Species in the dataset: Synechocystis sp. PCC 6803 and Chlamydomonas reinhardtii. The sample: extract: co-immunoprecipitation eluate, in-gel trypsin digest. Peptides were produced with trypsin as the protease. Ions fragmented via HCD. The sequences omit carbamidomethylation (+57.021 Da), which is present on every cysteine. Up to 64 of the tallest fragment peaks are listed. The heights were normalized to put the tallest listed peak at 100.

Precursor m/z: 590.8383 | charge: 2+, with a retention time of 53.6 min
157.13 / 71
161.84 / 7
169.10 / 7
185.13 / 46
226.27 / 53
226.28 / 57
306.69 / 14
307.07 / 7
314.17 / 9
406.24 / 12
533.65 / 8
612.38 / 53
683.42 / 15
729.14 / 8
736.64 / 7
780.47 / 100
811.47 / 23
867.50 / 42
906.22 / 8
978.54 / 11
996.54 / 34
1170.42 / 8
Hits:
  AIESPAPGIVAR [fairly confident]
Modified residues: none | Formula: C52H89N15O16 | Precursor mass error: +0.7 ppm | Intensity explained: 67% | Taxon: Chlamydomonas reinhardtii | Stretches of unproven order: A1-I2, P7-R12
Fragment ions: {"157.13": "a2", "169.10": "internal PA", "185.13": "b2", "306.69": "y6^2", "314.17": "b3", "612.38": "y6", "683.42": "y7", "780.47": "y8", "867.50": "y9", "978.54": "y10-H2O", "996.54": "y10"}